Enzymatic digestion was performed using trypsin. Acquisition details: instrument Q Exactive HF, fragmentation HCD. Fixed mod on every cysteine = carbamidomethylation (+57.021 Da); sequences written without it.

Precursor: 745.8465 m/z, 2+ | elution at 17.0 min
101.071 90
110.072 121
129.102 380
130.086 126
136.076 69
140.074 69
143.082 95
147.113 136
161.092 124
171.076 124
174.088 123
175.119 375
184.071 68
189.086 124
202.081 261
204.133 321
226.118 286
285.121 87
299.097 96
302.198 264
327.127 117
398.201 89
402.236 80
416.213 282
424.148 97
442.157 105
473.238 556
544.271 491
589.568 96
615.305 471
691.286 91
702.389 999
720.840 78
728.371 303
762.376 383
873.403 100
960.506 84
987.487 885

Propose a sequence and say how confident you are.
TSNSNPQFAAGPDGK [99%]

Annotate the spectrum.
987.487 [y_10], 473.238 [y_5], 544.271 [y_6], 615.305 [y_7], 762.376 [y_8], 129.102 [y_1-H2O], 204.133 [y_2], 226.118 [int PQ], 416.213 [y_4], 202.081 [int SN], 147.113 [y_1], 130.086 [y_1-NH3], 161.092 [a_2], 171.076 [b_2-H2O], 189.086 [b_2], 174.088 [int SN-CO], 327.127 [int GPDG], 873.403 [y_9-NH3], 143.082 [int AA], 101.071 [immonium Q], 398.201 [y_4-H2O], 285.121 [b_3-H2O], 184.071 [int SN-H2O]

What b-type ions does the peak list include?
b2.

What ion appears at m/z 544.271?
The peak at m/z 544.271 comes from y_6, that is, the last 6 residues (AGPDGK), charge 1+.